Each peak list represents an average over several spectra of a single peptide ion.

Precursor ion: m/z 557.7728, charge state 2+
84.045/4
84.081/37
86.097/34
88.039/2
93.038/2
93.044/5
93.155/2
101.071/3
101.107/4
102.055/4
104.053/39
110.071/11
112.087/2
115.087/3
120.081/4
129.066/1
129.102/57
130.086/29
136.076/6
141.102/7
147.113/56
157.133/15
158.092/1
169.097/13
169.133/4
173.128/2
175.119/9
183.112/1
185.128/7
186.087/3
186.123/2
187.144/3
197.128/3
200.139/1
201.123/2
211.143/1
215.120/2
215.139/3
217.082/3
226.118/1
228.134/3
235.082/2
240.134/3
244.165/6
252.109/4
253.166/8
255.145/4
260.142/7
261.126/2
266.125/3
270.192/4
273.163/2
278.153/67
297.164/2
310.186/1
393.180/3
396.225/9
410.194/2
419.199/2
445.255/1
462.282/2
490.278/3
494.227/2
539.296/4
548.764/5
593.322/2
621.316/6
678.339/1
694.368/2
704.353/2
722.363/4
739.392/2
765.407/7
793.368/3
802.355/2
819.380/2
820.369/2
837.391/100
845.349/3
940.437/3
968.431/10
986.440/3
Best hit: LRGYMTDMK
Assignment confidence: 0.99
Other contenders: none close
Mods: none
Share of listed intensity explained: 74%
Backbone bonds with an ion: 6 of 8
From protein: Ketol-acid reductoisomerase (NADP(+)) (ilvC, P05793)
Protein positions: 477-485
Protein's organism: Escherichia coli
Residues the ladder does not order: L1-R2, G3-Y4
Matched peaks:
* 147.113 = y1
* 278.153 = y2
* 393.180 = y3
* 494.227 = y4
* 845.349 = y7
* 270.192 = b2
* 490.278 = b4
* 621.316 = b5
* 722.363 = b6
* 837.391 = b7
* 419.199 = b7++
* 968.431 = b8
* 129.102 = y1-H2O
* 130.086 = y1-NH3
* 260.142 = y2-H2O
* 261.126 = y2-NH3
* 253.166 = b2-NH3
* 310.186 = b3-NH3
* 704.353 = b6-H2O
* 819.380 = b7-H2O
* 820.369 = b7-NH3
* 410.194 = b7-H2O++
* 462.282 = a4
* 593.322 = a5
* 694.368 = a6
* 940.437 = a8
* 548.764 = p-H2O++
* 217.082 = internal TD
* 84.081 = immonium K-NH3
* 86.097 = immonium L/I
* 88.039 = immonium D
* 101.107 = immonium K
* 104.053 = immonium M
* 112.087 = immonium R-NH3
* 136.076 = immonium Y

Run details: The sample under study is from Escherichia coli. The data were collected using HCD fragmentation.